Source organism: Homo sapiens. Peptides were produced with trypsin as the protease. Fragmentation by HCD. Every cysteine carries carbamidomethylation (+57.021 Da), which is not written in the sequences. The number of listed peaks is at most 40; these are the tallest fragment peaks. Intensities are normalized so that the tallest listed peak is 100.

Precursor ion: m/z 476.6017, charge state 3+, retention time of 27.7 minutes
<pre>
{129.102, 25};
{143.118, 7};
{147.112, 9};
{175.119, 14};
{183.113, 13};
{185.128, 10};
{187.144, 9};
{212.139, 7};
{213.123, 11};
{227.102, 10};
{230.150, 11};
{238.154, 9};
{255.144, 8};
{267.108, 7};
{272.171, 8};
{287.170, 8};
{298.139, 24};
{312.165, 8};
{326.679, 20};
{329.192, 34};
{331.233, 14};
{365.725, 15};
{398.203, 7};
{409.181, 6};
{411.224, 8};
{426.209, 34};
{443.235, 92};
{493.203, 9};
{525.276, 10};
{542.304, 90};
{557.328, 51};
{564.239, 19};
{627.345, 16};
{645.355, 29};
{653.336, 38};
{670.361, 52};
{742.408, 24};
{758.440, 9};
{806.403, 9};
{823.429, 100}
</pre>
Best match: TKTLSGGIQVNGPR
Confidence: high, 98%
PTMs: none
Formula: C60H106N20O20
Precursor mass error: -4.2 ppm
Intensity explained: 53%
Bonds covered: 8 of 13
Measured neutral mass: 1426.783 Da
Peak labels:
<pre>
{129.102, 25} none;
{143.118, 7} none;
{147.112, 9} none;
{175.119, 14} y1;
{183.113, 13} none;
{185.128, 10} none;
{187.144, 9} none;
{212.139, 7} b2-H2O;
{213.123, 11} b2-NH3;
{227.102, 10} none;
{230.150, 11} b2;
{238.154, 9} none;
{255.144, 8} y2-NH3;
{267.108, 7} none;
{272.171, 8} y2;
{287.170, 8} none;
{298.139, 24} none;
{312.165, 8} y3-NH3;
{326.679, 20} none;
{329.192, 34} y3;
{331.233, 14} none;
{365.725, 15} none;
{398.203, 7} none;
{409.181, 6} none;
{411.224, 8} none;
{426.209, 34} y4-NH3;
{443.235, 92} y4;
{493.203, 9} none;
{525.276, 10} y5-NH3;
{542.304, 90} y5;
{557.328, 51} none;
{564.239, 19} none;
{627.345, 16} b13++;
{645.355, 29} b7;
{653.336, 38} y6-NH3;
{670.361, 52} y6;
{742.408, 24} none;
{758.440, 9} b8;
{806.403, 9} none;
{823.429, 100} none
</pre>